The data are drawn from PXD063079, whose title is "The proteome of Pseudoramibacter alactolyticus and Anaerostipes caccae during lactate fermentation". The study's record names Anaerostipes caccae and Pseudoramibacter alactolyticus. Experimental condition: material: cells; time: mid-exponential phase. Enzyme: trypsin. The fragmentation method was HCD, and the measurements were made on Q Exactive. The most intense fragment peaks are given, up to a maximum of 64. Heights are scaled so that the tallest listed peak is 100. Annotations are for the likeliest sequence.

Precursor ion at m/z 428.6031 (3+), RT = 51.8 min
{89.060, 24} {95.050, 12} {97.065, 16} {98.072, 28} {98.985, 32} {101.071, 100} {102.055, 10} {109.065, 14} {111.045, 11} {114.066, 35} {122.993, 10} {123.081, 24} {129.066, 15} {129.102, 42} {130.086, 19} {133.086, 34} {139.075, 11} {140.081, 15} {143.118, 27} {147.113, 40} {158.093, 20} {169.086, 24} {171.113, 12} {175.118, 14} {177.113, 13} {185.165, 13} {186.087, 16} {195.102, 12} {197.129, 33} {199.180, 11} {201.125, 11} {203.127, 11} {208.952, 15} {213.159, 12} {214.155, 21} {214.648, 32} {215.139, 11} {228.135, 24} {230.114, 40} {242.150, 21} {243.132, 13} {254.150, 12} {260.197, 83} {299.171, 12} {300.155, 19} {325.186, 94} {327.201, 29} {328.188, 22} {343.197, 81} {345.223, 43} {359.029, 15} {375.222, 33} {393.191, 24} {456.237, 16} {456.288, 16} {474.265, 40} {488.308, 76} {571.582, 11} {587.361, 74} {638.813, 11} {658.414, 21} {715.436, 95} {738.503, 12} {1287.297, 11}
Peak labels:
Imm-Q	101.07
y1-H2O	129.10
y1-NH3	130.09
y1	147.11
b2-H2O	197.13
b2	215.14
internal GAV	228.14
internal IGA	242.15
y2	260.20
b3-H2O	325.19
internal VLD	328.19
b3	343.20
y3	375.22
y4	488.31
y6	658.41
y7	715.44
Putative IDs: {"ITQIIGAVLDIK": 0.99}
Modifications: none | Monoisotopic mass: 1282.7860 Da | Mass error: +1.1 ppm | Bonds covered: 8 of 11 | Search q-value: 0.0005 | Species: Anaerostipes caccae | Neutral mass: 1282.787 Da | Order taken from the database: I1-T2, A7-V8